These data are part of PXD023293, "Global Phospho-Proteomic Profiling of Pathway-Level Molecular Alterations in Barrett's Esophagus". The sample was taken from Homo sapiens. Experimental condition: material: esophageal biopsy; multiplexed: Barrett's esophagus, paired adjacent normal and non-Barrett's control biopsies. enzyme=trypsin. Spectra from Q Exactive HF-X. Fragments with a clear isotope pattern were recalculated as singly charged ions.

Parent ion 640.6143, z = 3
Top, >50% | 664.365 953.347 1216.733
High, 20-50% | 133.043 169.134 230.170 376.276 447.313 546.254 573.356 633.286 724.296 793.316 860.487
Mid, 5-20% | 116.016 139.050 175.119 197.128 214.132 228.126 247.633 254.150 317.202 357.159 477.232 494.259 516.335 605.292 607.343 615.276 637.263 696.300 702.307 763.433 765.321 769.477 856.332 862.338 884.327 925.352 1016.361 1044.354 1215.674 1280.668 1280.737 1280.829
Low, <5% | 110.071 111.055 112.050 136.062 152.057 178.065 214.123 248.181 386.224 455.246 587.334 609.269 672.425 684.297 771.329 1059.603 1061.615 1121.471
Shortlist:
  (+229.16)-SC(+57.02)C(+57.02)SC(+57.02)C(+57.02)PVGC(+57.02)SK(+229.16), confident, 99%
Monoisotopic mass: 1918.8234 Da | Intensity explained: 29% | Bonds covered: 7 of 11 | Source protein: Metallothionein-1F (MT1F, P04733)
Peaks accounted for:
133.043: immonium C(cam)
230.170: intact tag
317.202: b1
376.276: y1
477.232: b2
609.269: a3
633.286: y9-H2O 2+
637.263: b3
696.300: a4
724.296: b4
793.316: y11-H2O 2+
856.332: a5
884.327: b5
1016.361: a6
1044.354: b6